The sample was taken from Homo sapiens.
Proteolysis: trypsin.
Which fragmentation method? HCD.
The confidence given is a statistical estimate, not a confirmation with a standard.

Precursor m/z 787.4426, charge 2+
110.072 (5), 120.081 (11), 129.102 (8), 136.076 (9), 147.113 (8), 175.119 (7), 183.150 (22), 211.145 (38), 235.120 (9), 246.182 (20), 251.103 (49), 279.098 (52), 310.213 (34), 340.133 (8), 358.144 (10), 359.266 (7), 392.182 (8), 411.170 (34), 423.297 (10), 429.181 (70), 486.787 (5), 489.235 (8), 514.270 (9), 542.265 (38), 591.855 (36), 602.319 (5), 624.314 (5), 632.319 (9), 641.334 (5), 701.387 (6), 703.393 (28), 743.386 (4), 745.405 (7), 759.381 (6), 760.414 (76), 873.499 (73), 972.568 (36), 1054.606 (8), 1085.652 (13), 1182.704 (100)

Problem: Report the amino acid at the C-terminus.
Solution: The residue is lysine (K).

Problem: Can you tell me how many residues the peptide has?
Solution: Residues: 14.

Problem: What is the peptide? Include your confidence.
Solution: DYLPLVLGPTAMRK
P(correct): 0.99

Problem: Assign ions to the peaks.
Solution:
y1-H2O	129.102
imm(Y)	136.076
y1	147.113
int(LP-CO)	183.150
int(LP)	211.145
a2	251.103
b2	279.098
int(PLV)	310.213
b3	392.182
int(LPLV)	423.297
y9++	486.787
b4	489.235
y11++	591.855
b5	602.319
b6	701.387
y6	703.393
y7-NH3	743.386
y7	760.414
y8	873.499
y9	972.568
y10	1085.652
y11	1182.704

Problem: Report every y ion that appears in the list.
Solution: y1, y6, y7, y8, y9, y10 and y11.

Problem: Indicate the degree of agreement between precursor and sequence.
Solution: Using the theoretical m/z of 787.4422, one obtains an error of +0.5 ppm.